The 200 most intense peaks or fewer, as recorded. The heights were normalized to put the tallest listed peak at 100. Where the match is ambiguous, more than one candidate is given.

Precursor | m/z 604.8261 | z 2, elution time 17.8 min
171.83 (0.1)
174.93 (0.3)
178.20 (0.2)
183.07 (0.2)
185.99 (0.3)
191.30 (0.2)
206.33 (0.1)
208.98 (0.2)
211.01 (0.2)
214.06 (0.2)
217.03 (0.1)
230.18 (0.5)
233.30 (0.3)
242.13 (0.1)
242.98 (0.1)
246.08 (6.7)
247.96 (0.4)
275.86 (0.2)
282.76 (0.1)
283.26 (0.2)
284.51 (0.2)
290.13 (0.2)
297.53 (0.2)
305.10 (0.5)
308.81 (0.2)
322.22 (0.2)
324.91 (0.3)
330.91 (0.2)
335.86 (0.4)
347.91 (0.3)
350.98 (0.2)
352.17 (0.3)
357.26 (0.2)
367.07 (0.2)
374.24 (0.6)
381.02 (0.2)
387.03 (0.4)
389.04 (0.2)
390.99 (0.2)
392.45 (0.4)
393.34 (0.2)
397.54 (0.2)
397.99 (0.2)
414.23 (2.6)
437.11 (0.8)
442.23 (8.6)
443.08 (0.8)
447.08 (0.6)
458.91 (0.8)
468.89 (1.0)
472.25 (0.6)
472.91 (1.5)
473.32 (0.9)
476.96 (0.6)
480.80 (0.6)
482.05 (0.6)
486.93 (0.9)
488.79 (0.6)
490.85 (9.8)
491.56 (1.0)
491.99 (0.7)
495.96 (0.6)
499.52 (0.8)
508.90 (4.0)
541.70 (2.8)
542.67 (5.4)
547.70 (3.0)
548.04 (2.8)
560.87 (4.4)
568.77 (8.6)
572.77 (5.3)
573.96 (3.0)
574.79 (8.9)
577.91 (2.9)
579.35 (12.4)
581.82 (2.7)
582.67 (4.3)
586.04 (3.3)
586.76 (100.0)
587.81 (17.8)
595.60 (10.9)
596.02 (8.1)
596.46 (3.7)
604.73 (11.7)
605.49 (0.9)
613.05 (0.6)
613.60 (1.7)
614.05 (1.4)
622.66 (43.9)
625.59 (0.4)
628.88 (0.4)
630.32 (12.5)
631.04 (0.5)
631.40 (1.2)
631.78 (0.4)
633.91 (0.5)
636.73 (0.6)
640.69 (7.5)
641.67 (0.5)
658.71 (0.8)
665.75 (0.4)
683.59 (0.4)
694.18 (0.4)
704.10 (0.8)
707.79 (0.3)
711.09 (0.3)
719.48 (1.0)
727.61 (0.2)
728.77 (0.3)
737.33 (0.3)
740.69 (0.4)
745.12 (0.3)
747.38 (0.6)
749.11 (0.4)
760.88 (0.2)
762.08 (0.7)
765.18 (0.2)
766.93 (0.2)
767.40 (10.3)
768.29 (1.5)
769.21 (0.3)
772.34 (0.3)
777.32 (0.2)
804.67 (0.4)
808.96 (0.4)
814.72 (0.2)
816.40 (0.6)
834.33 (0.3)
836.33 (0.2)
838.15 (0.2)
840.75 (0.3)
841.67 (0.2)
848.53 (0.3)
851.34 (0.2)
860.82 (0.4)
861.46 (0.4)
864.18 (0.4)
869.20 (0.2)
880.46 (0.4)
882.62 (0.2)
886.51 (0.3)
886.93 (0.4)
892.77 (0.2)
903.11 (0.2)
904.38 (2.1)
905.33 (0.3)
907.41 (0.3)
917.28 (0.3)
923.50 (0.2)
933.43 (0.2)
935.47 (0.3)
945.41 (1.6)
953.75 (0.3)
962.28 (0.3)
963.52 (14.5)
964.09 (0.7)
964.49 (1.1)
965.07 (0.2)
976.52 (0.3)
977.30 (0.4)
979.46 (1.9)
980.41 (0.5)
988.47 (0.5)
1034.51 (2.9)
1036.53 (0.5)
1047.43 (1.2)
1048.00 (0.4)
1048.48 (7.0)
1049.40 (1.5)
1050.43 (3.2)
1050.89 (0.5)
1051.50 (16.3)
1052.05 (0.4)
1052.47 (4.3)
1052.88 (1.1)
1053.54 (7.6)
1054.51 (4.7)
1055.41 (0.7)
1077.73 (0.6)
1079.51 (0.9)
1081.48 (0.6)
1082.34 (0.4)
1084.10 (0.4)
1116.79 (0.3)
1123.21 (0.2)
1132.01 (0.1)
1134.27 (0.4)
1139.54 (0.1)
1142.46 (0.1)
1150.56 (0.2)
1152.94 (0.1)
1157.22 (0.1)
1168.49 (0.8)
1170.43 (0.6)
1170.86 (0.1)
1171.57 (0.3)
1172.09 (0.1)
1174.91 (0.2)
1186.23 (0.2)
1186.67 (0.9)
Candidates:
* [TMTpro]-HHPASEAR, 0.95
Elemental formula: C45[13C]7H82N16[15N]2O15; Calculated monoisotopic mass: 1207.6383 Da; Share of listed intensity explained: 18%; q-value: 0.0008; From protein: GTP cyclohydrolase 1 type 2 homolog (KY5_2360c, A0A291Q753); Location: 211-218
Identified fragments: 246.08 [y2], 414.23 [a1], 442.23 [b1], 443.08 [b1 13C], 579.35 [b2], 595.60 [precursor-H2O++], 630.32 [y6], 767.40 [y7], 768.29 [y7 13C], 963.52 [b6], 1034.51 [b7]

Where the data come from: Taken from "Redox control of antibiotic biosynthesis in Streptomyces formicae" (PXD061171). Species: Streptomyces formicae. The sample: material: whole-cell biomass; medium: SFM agar; time: 5 days growth. Enzymatic digestion was performed using trypsin. MS/MS on Orbitrap Eclipse, fragmentation by CID. Expect fragment mass errors of up to 0.5 m/z.